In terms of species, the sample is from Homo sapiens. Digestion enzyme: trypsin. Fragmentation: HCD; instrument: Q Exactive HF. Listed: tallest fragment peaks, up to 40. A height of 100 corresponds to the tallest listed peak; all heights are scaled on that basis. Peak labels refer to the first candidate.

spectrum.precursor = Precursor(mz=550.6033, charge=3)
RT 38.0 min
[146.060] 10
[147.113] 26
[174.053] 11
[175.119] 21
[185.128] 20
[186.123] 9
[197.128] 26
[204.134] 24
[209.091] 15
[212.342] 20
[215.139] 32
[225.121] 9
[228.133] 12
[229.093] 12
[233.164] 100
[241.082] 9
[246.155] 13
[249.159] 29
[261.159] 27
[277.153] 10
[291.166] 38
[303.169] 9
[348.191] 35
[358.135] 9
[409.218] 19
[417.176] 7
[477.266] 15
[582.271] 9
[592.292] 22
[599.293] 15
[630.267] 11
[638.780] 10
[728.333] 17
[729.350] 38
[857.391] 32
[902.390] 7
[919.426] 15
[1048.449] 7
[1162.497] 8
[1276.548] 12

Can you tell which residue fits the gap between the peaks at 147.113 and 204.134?
A residue mass of 57.021, that of glycine (G), matches the observed gap of 57.021.

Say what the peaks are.
147.113 y1, 186.123 y2-H2O, 204.134 y2, 228.133 internal IN, 229.093 internal NN, 233.164 a2, 261.159 b2, 291.166 y3, 358.135 internal NNE, 477.266 y5, 592.292 y6, 630.267 y11-NH3^2+, 638.780 y11^2+, 729.350 y7, 902.390 y8-NH3, 919.426 y8, 1276.548 y11

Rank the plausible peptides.
1. IFINNEW[Trp->Kynurenin]HDSVSGK: 0.90